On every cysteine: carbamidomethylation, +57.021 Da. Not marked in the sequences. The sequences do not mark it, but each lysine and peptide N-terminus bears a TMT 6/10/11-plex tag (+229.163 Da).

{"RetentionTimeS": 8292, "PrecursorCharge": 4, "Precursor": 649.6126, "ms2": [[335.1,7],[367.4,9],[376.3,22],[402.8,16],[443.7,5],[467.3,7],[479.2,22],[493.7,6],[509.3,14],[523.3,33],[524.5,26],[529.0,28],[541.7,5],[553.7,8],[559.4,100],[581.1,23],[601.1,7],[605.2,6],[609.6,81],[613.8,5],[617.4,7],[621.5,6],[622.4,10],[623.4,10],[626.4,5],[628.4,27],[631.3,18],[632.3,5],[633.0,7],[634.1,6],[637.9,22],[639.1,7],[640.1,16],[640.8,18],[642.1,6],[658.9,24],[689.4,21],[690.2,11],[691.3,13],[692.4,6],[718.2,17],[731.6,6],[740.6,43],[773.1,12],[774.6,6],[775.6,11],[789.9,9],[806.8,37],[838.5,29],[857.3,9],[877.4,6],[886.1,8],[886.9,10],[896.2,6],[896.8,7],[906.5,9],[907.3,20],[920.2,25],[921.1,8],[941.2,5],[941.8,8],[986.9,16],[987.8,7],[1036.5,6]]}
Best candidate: DSPDEFPVYVGINEAKK
Match confidence: confident
Modifications: only the fixed ones; Chemical formula: C110[13C]12H190N23[15N]3O35; Theoretical neutral mass: 2594.4201 Da; Explained intensity: 37%; Cleavages seen: 12 of 16; Protein match: Histone PARylation factor 1 (HPF1, Q9NWY4); Taxon: Homo sapiens
Fragment assignments:
m/z 376.3: y1+
m/z 367.4: y2++
m/z 402.8: y3++
m/z 467.3: y4++
m/z 609.6: y7++
m/z 658.9: y8++
m/z 740.6: y9++
m/z 789.9: y10++
m/z 838.5: y11++
m/z 529.0: b3+
m/z 773.1: b5+
m/z 920.2: b6+
m/z 640.1: b9++
m/z 718.2: b11++
m/z 631.3: b9-H2O++
m/z 921.1: b6+ isotope

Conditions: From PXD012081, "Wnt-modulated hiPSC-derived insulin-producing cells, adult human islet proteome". Organism of origin: Homo sapiens. Experimental condition: run type: fraction series; material: hiPSC-derived pancreatic endocrine cells and adult pancreatic islets (mixed in TMT pool); extract: basic pH reversed-phase peptide fraction. Protein digestion was performed with trypsin. The fragmentation method was CID, and the measurements were made on Orbitrap Fusion. Fragment m/z values are accurate only to about 0.5.